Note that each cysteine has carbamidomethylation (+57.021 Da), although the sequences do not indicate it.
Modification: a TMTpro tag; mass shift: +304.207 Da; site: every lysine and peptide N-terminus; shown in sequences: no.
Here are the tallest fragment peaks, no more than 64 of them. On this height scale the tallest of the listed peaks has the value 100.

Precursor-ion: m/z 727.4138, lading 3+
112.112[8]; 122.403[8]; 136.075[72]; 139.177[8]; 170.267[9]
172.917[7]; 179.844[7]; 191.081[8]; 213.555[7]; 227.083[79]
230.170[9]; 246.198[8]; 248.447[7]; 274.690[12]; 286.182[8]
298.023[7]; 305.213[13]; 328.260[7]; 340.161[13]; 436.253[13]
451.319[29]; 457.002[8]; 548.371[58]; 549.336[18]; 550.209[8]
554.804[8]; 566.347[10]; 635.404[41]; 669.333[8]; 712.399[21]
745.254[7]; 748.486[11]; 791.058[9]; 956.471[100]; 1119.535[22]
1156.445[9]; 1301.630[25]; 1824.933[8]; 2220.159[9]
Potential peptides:
  MIYEDYISILSPK - 99%
Formula: C89[13C]14H164N16[15N]4O28S; Calculated monoisotopic mass: 2179.2096 Da; Precursor mass error: +4.6 ppm; Explained intensity: 60%; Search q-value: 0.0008; Species: Rattus norvegicus
Marked peaks: [(451.319, "y1"), (548.371, "y2"), (274.690, "y2^2"), (635.404, "y3"), (748.486, "y4"), (436.253, "b1"), (549.336, "b2"), (712.399, "b3"), (956.471, "b5"), (1119.535, "b6"), (1301.630, "b8-18"), (136.075, "imm. Y"), (305.213, "tag ion")]

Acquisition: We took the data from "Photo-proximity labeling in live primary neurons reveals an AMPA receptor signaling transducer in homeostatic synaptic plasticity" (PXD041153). The sample material stems from Rattus norvegicus. Experimental condition: material: primary neurons. Protease: trypsin. Instrument used: Orbitrap Exploris 480. Multiply charged fragments may be listed at their singly charged m/z, since the data were charge-deconvoluted.